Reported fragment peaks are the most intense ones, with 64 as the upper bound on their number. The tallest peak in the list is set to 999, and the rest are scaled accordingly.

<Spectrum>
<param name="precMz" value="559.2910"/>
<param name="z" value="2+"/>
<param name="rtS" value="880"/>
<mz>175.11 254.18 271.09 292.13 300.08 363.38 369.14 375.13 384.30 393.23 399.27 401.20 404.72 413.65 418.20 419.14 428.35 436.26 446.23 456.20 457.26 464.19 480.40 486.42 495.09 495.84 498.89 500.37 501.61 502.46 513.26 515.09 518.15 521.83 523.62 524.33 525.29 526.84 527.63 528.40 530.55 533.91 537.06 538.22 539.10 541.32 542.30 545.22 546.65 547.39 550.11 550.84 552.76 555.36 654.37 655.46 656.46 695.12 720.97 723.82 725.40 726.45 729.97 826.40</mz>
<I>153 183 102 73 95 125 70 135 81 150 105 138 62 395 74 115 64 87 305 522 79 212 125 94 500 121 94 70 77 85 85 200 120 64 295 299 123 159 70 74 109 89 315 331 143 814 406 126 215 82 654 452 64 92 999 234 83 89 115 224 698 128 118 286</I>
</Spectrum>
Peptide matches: {"AGYTAVVSH(+57.02)R": "probable"}
Modifications: carbamidomethylation on H9
Monoisotopic mass: 1116.5676 Da
Intensity explained: 47%
Bonds covered: 7 of 9
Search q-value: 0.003
Species: Staphylococcus aureus
Precursor neutral mass: 1116.567 Da
What each peak is:
654.37	y5+
725.40	y6+
550.11	prec-H2O++
456.20	y3+
413.65	y7++
538.22	y4-NH3+
446.23	b5-H2O+
826.40	y7+
655.46	y5+ isotope
464.19	b5+
175.11	y1+
393.23	b4+
539.10	y4-NH3+ isotope
375.13	b4-H2O+
726.45	y6+ isotope
545.22	b6-H2O+
363.38	y6++
555.36	y4+
436.26	a5+
457.26	y3+ isotope
292.13	b3+
369.14	y2+
404.72	y7-H2O++

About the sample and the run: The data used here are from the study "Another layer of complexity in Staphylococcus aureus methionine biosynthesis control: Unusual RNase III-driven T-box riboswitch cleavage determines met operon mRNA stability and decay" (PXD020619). The sample derives from Staphylococcus aureus subsp. aureus str. Newman. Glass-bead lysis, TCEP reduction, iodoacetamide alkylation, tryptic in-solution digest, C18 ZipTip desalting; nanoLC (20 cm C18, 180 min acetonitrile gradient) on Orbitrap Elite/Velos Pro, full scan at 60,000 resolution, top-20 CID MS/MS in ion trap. The sample: strain: Newman; material: cells; medium: chemically defined medium without methionine; treatment: methionine addition after methionine deprivation; dose: 10 mM methionine; time: 60 min after methionine addition; method: Orbitrap Elite, label-free. Peptides were generated by digestion with trypsin. Which fragmentation method? CID. Fragment tolerance: 0.5 m/z.